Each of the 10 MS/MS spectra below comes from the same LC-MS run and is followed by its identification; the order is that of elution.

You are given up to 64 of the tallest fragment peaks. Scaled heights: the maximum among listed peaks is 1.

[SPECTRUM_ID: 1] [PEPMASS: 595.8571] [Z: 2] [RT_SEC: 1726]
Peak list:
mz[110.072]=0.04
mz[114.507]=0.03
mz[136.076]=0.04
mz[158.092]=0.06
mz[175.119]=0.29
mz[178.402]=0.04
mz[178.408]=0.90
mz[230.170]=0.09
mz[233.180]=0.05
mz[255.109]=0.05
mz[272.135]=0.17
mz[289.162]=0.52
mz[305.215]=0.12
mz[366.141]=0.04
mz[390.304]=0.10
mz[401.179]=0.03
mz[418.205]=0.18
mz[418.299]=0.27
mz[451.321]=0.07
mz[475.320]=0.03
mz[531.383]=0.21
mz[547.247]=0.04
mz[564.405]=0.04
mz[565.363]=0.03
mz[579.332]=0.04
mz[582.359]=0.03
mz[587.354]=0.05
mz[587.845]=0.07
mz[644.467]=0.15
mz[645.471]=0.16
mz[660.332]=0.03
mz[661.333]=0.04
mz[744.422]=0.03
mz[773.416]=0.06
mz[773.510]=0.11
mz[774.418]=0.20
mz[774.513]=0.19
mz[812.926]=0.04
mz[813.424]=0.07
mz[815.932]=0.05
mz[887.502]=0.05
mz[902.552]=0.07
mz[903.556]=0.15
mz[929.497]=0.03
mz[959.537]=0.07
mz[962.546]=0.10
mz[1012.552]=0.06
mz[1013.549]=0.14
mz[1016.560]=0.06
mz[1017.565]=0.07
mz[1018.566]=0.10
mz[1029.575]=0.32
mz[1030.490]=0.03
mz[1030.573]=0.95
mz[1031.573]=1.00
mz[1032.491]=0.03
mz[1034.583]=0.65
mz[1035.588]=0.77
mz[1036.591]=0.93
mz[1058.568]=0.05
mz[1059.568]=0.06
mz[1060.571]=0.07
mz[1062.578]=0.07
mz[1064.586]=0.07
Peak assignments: y1 (175.119); y2 (289.162); y3 (418.205); y4 (547.247); y5 (660.332); y6 (773.416); b1 (418.299); b2 (531.383); b3 (644.467); b4 (773.510); b5 (902.552); y1-NH3 (158.092); y2-NH3 (272.135); y3-NH3 (401.179); a1 (390.304); whole tag (305.215)
Interpretation: [+304.2071]-ILIEENR
Match probability: 99%
Alternatives: nothing close
Modified residues: a TMTpro tag on the N-terminus
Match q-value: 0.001
Protein match: Multifunctional procollagen lysine hydroxylase and glycosyltransferase LH3 (PLOD3, O60568)
Neutral mass: 1189.700 Da

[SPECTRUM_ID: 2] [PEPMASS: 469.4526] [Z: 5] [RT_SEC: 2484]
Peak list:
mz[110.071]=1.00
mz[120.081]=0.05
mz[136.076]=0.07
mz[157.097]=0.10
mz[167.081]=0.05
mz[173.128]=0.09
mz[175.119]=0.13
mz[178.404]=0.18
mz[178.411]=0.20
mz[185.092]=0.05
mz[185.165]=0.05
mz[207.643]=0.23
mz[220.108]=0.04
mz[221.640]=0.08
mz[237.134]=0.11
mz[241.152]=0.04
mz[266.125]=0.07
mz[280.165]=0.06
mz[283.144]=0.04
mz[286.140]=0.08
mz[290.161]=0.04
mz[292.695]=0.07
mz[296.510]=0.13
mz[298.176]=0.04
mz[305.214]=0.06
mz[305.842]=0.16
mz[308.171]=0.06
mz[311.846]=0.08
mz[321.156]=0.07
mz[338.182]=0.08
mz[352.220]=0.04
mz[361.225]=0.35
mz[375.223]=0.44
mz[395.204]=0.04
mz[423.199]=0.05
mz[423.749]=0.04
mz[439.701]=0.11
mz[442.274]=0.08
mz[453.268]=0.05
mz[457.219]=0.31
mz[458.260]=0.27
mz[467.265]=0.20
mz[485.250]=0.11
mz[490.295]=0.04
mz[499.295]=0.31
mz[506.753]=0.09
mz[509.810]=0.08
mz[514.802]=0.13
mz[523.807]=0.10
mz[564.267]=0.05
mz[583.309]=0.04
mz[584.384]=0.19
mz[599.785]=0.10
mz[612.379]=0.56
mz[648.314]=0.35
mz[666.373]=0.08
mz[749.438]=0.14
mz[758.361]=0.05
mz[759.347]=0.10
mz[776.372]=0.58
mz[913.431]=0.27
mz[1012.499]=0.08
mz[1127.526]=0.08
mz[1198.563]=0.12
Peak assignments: y1 (175.119); y2 (338.182); y3 (485.250); y4 (648.314); y5 (776.372); y6 (913.431); y6++ (457.219); y7 (1012.499); y7++ (506.753); y8 (1127.526); y8++ (564.267); y9 (1198.563); y9++ (599.785); b1 (442.274); b1++ (221.640); b2 (499.295); b3 (612.379); b4 (749.438); b4++ (375.223); b5++ (423.749); b6++ (467.265); b6+++ (311.846); b7++ (523.807); b10++ (666.373); y2-NH3 (321.156); y5-NH3 (759.347); b6-H2O++ (458.260); b7-H2O++ (514.802); a3 (584.384); int. PS-CO (157.097); int. PS-H2O (167.081); int. PS (185.092); int. VH (237.134); int. HQ (266.125); int. PSL-H2O (280.165); int. VAD (286.140); int. PSL (298.176); int. GIH (308.171); int. ADVH (423.199); int. PSLVAD (583.309); Imm-H (110.071); Imm-F (120.081); Imm-Y (136.076); whole tag (305.214)
Interpretation: [+304.2071]-HGIHPSLVADVHQYFYR
Match probability: 99%
Alternatives: nothing close
Modified residues: a TMTpro tag on the N-terminus
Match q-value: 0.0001
Protein match: Deubiquitinating protein VCPIP1 (VCPIP1, Q96JH7)
Neutral mass: 2342.227 Da

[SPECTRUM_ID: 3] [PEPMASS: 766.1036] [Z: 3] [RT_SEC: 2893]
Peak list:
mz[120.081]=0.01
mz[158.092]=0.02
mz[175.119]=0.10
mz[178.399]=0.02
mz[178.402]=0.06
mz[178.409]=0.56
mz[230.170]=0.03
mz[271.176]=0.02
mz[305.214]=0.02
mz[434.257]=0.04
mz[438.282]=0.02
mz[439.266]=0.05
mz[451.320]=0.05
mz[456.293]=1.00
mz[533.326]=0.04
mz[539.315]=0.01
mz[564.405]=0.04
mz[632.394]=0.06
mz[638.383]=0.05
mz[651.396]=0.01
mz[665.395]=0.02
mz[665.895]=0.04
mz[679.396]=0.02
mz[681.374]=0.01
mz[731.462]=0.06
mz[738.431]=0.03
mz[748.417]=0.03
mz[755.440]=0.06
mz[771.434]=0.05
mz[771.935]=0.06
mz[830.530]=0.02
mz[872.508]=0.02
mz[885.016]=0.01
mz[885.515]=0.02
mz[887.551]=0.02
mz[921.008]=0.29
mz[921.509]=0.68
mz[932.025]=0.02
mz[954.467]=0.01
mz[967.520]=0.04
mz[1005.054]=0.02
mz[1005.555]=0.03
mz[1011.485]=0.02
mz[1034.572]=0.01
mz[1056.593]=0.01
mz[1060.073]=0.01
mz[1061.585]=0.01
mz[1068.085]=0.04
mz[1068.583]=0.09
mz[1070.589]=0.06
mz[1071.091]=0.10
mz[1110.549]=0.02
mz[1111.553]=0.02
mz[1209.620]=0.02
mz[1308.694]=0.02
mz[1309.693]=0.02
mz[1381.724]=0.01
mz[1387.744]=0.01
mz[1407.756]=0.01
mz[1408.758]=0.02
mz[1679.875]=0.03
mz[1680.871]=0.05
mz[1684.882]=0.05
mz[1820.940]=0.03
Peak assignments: y1 (175.119); y4 (456.293); y7 (755.440); y9 (967.520); y18++ (932.025); b1 (434.257); b2 (533.326); b3 (632.394); b4 (731.462); b5 (830.530); b6 (887.551); b10++ (665.395); b12++ (771.434); b15++ (921.008); b17++ (1005.054); b18++ (1061.585); y1-NH3 (158.092); y2-NH3 (271.176); y4-H2O (438.282); y4-NH3 (439.266); whole tag (305.214); b12++ isotope (771.935); b17++ isotope (1005.555)
Interpretation: [+304.2071]-EVVVVGATNRPDALDPALR
Match probability: 99%
Alternatives: nothing close
Modified residues: a TMTpro tag on the N-terminus
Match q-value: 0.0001
Protein match: ATPase family gene 2 protein homolog B (AFG2B, Q9BVQ7)
Neutral mass: 2295.289 Da

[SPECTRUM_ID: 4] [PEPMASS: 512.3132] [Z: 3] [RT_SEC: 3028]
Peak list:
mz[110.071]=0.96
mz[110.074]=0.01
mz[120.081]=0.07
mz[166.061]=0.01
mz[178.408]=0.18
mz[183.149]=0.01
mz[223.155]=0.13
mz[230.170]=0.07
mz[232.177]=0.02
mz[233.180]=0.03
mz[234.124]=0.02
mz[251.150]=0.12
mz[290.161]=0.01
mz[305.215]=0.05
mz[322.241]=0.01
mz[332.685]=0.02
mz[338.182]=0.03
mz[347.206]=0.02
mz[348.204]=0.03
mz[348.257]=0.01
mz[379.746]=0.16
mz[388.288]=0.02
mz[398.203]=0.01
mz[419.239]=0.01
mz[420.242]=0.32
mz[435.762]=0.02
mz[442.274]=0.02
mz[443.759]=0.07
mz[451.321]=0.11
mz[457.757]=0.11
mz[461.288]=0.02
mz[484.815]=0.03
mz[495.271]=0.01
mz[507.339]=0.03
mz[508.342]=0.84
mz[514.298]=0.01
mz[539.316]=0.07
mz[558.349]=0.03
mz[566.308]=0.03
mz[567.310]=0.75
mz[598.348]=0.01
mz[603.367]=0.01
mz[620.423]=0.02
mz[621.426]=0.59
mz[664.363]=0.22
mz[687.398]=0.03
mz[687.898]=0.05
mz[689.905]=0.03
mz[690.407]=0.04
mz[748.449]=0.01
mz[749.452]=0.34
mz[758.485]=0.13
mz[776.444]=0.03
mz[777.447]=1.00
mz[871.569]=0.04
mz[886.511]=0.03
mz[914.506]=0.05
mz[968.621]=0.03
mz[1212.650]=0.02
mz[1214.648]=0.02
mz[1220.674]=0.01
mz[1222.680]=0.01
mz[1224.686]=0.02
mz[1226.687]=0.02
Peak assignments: y1 (451.321); y2 (508.342); y3 (621.426); y4 (758.485); y4++ (379.746); y5 (871.569); y6 (968.621); y6++ (484.815); y7++ (558.349); b1 (420.242); b2 (567.310); b3 (664.363); b4 (777.447); b5 (914.506); b5++ (457.757); b6++ (514.298); a2 (539.316); a4 (749.452); a5 (886.511); int. LH-CO (223.155); int. LH (251.150); int. PLH (348.204); int. PLHL (461.288); int. FPLH (495.271); Imm-H (110.071); Imm-F (120.081); whole tag (305.215)
Interpretation: [+304.2071]-DFPLHLGK[+304.2071]
Match probability: 99%
Alternatives: nothing close
Modified residues: a TMTpro tag on the N-terminus and a TMTpro tag on K8
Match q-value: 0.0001
Protein match: Mediator of DNA damage checkpoint protein 1 (MDC1, Q14676)
Neutral mass: 1533.918 Da

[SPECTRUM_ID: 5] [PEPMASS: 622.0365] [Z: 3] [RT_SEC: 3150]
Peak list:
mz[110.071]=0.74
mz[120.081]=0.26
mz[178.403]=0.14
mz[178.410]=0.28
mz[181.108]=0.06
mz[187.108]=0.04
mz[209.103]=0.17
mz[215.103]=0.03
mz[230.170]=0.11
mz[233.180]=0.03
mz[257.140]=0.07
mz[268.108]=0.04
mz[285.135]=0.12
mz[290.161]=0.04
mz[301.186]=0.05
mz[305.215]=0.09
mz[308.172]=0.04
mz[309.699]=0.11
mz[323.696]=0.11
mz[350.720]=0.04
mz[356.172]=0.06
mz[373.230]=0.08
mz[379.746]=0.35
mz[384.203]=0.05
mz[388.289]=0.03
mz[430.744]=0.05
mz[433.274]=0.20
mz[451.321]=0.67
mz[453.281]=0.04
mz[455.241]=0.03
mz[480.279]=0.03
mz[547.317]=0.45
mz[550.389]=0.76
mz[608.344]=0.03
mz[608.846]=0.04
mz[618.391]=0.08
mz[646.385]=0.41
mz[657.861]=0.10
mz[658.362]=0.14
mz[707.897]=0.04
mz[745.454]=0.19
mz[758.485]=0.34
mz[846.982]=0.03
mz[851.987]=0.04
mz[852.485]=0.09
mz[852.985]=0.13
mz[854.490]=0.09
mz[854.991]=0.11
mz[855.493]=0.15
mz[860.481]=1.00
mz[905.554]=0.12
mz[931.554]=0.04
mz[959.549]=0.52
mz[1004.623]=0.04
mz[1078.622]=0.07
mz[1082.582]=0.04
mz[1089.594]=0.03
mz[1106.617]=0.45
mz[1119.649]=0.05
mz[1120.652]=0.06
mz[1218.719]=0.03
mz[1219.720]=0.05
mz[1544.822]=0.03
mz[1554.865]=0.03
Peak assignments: y1 (451.321); y2 (550.389); y4 (758.485); y4++ (379.746); y5 (905.554); y5++ (453.281); y6 (1004.623); y7 (1119.649); y8 (1218.719); b1 (433.274); b2 (547.317); b3 (646.385); b4 (745.454); b5 (860.481); b6 (959.549); b7 (1106.617); b9++ (657.861); b7-NH3 (1089.594); a3 (618.391); a6 (931.554); a7 (1078.622); int. HA-CO (181.108); int. VD-CO (187.108); int. HA (209.103); int. VD (215.103); int. FH-CO (257.140); int. FH (285.135); int. HAV (308.172); int. FHA (356.172); int. VFH (384.203); int. VFHA (455.241); Imm-H (110.071); Imm-F (120.081); whole tag (305.215); b9++ isotope (658.362); y7 isotope (1120.652); y8 isotope (1219.720)
Interpretation: [+304.2071]-QNVVDVFHAVK[+304.2071]
Match probability: 99%
Alternatives: nothing close
Modified residues: a TMTpro tag on the N-terminus and a TMTpro tag on K11
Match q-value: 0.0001
Protein match: Receptor-type tyrosine-protein phosphatase kappa (PTPRK, Q15262)
Neutral mass: 1863.088 Da

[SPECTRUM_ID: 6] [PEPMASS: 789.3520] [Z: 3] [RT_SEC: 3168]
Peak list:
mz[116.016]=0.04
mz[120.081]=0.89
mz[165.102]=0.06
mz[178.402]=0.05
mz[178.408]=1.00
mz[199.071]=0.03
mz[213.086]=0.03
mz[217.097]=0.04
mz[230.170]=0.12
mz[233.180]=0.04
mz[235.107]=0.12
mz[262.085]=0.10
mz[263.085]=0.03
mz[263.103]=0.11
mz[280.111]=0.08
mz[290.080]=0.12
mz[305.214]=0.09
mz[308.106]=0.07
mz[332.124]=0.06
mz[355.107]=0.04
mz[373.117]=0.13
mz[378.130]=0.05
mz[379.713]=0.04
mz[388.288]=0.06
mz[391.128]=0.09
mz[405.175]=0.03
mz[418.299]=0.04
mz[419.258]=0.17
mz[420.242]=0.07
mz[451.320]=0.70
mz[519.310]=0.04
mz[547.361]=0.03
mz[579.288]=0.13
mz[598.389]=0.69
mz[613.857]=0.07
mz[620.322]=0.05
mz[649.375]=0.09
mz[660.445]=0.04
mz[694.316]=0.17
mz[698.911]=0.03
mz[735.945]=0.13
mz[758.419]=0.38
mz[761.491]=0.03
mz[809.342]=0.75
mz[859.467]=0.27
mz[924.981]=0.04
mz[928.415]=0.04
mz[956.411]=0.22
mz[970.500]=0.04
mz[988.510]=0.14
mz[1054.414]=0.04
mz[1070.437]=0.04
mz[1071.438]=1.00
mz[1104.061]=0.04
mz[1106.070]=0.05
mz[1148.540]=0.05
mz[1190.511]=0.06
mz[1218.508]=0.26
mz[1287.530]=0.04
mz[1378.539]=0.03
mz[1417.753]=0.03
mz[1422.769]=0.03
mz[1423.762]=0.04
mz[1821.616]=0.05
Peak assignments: y1 (451.320); y2 (598.389); y3 (758.419); y3++ (379.713); y4 (859.467); y5 (988.510); y6 (1148.540); b1 (419.258); b2 (579.288); b3 (694.316); b4 (809.342); b5 (956.411); b6 (1071.438); b7 (1218.508); b8 (1378.539); y5-H2O (970.500); b6-NH3 (1054.414); a5 (928.415); a7 (1190.511); int. DF-CO (235.107); int. TC[+57.0215] (262.085); int. DF (263.103); int. FC[+57.0215]-CO (280.111); int. C[+57.0215]E (290.080); int. FC[+57.0215] (308.106); int. C[+57.0215]ET-H2O (373.117); int. DDF (378.130); int. C[+57.0215]ET (391.128); Imm-F (120.081); whole tag (305.214)
Interpretation: [+304.2071]-NC[+57.0215]DDFDFC[+57.0215]ETC[+57.0215]FK[+304.2071]
Match probability: 99%
Alternatives: nothing close
Modified residues: a TMTpro tag on the N-terminus, carbamidomethylation on C2, carbamidomethylation on C8, carbamidomethylation on C11 and a TMTpro tag on K13
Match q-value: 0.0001
Protein match: E3 ubiquitin-protein ligase HERC2 (HERC2, O95714)
Neutral mass: 2365.034 Da

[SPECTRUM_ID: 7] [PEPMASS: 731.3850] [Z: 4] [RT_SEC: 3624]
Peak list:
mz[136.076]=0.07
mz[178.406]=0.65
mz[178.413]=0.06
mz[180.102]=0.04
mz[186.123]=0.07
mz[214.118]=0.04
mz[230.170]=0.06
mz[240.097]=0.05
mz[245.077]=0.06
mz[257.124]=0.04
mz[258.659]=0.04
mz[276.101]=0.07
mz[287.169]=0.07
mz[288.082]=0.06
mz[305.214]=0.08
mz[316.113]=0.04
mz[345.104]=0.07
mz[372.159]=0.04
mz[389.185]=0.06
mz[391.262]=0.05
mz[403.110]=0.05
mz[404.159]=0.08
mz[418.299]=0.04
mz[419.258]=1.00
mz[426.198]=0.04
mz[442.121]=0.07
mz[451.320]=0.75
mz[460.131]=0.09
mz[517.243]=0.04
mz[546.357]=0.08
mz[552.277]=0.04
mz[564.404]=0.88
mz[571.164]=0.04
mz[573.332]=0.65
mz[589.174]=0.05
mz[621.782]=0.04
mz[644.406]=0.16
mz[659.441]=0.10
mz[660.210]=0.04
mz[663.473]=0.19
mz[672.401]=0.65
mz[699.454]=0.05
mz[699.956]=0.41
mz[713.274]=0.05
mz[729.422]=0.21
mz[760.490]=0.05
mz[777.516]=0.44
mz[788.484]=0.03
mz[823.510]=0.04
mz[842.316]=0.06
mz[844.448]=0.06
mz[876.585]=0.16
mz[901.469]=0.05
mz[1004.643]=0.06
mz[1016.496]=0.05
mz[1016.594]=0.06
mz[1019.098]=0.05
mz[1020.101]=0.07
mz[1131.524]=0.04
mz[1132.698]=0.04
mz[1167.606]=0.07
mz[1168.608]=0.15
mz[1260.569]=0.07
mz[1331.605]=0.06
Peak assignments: y1 (451.320); y2 (564.404); y3 (663.473); y4 (777.516); y5 (876.585); y6 (1004.643); y7 (1132.698); b1 (419.258); b3 (573.332); b4 (672.401); b5 (729.422); y4-NH3 (760.490); a1 (391.262); a4 (644.406); int. VN-CO (186.123); int. VN (214.118); int. DE (245.077); int. QQ (257.124); int. M[+15.9949]Q (276.101); int. GDD (288.082); int. DEA (316.113); int. LM[+15.9949]Q (389.185); int. M[+15.9949]QQ (404.159); int. LM[+15.9949]QQ (517.243); whole tag (305.214)
Interpretation: [+304.2071]-NPGVGNGDDEAAELM[+15.9949]QQVNVLK[+304.2071]
Match probability: 99%
Alternatives: nothing close
Modified residues: a TMTpro tag on the N-terminus, oxidation on M15 and a TMTpro tag on K22
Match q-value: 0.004
Protein match: Microtubule-associated protein RP/EB family member 1 (MAPRE1, Q15691)
Neutral mass: 2921.511 Da

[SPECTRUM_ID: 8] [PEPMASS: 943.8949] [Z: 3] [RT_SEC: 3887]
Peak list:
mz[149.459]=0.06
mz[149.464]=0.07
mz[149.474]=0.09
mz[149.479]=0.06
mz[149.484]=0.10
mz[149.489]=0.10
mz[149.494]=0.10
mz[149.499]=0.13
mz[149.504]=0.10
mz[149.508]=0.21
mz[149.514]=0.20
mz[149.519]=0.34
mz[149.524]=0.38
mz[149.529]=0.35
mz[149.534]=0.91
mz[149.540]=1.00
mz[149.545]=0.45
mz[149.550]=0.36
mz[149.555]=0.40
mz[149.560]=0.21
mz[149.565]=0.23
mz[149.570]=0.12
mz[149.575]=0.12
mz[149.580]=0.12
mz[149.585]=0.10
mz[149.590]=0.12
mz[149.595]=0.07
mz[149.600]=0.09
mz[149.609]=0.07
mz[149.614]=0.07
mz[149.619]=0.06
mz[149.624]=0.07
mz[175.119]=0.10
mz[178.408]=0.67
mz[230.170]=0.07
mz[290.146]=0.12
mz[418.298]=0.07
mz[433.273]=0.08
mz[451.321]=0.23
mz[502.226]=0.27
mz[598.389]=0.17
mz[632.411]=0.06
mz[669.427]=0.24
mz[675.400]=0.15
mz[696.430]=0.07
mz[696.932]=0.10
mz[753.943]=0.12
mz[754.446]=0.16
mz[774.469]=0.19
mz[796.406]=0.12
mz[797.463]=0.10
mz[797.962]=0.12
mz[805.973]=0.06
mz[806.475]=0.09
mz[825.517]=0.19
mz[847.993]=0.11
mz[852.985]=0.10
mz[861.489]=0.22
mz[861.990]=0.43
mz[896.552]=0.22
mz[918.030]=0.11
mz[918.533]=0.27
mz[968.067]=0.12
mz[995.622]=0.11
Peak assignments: y1 (451.321); y2 (598.389); y3 (669.427); y5 (825.517); y6 (896.552); y7 (995.622); b8++ (696.430); b9++ (753.943); b10++ (797.463); b11++ (861.489); b12++ (918.030); b8++ isotope (696.932); b9++ isotope (754.446); b10++ isotope (797.962); b11++ isotope (861.990)
Interpretation: [+304.2071]-K[+304.2071]VQGGALEDSQLVAGVAFK[+304.2071]
Match probability: 99%
Alternatives: nothing close
Modified residues: a TMTpro tag on the N-terminus, a TMTpro tag on K1 and a TMTpro tag on K19
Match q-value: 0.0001
Protein match: T-complex protein 1 subunit eta (CCT7, Q99832)
Neutral mass: 2828.663 Da

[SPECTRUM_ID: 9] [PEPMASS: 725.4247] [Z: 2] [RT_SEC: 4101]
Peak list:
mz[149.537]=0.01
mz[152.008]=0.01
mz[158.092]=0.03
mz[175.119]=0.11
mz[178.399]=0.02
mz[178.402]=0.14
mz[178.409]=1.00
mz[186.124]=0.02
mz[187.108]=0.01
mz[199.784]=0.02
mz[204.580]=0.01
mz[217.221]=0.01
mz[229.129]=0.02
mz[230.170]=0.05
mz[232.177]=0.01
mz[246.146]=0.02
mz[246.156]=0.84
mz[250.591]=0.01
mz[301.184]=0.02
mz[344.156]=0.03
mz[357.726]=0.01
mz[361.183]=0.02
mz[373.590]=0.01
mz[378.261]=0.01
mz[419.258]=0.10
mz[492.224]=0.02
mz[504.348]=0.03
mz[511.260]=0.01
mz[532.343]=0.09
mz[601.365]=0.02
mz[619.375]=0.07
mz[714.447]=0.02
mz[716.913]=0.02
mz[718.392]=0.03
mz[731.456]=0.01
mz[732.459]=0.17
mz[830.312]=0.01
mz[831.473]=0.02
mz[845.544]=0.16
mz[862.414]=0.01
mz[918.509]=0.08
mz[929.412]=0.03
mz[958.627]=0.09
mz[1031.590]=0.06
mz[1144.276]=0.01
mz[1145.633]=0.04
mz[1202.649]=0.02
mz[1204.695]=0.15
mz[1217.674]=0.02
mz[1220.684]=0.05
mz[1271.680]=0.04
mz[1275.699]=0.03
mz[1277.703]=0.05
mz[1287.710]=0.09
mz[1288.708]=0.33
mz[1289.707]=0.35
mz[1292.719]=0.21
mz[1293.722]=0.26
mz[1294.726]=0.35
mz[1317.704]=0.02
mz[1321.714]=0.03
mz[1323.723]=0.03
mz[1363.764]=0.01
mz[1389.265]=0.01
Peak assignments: y1 (175.119); y2 (246.156); y3 (361.183); y4 (492.224); y6 (718.392); y7 (831.473); y8 (918.509); y9 (1031.590); b1 (419.258); b2 (532.343); b3 (619.375); b4 (732.459); b5 (845.544); b6 (958.627); b8 (1204.695); y1-NH3 (158.092); y2-NH3 (229.129); y3-NH3 (344.156); b3-H2O (601.365); b4-H2O (714.447); a2 (504.348); parent-NH3++ (716.913)
Interpretation: [+304.2071]-NISLIIMDAR
Match probability: 99%
Alternatives: nothing close
Modified residues: a TMTpro tag on the N-terminus
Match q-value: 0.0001
Protein match: Ubiquitin carboxyl-terminal hydrolase 8 (USP8, P40818)
Neutral mass: 1448.835 Da

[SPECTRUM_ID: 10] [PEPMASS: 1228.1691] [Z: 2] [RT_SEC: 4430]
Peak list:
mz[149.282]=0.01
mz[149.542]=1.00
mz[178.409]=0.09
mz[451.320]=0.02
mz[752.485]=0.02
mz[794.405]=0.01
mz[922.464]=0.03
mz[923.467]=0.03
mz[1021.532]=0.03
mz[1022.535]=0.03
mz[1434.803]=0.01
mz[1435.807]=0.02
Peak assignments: y1 (451.320); y4 (752.485); y10 (1434.803); b4 (794.405); b5 (922.464); b6 (1021.532); b5 isotope (923.467); y10 isotope (1435.807)
Interpretation: [+304.2071]-EC[+57.0215]SLQVPEDELVSTLK[+304.2071]
Match probability: 90%
Alternatives: nothing close
Modified residues: a TMTpro tag on the N-terminus, carbamidomethylation on C2 and a TMTpro tag on K16
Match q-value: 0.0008
Protein match: Ubiquitin-like protein 4A (UBL4A, P11441)
Neutral mass: 2454.324 Da

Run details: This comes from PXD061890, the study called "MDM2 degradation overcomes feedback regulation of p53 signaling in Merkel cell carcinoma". Organism(s): Homo sapiens. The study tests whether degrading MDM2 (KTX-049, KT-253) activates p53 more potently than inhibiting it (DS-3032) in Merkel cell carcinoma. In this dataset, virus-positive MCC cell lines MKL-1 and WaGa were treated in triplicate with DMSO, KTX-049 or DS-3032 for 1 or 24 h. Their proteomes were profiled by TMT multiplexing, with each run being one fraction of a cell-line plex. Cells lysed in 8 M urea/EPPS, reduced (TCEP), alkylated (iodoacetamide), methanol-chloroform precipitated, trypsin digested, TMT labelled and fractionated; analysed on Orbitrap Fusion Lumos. Proteins were digested with trypsin. Peptides were fragmented with HCD and the spectra were recorded on Orbitrap Fusion Lumos.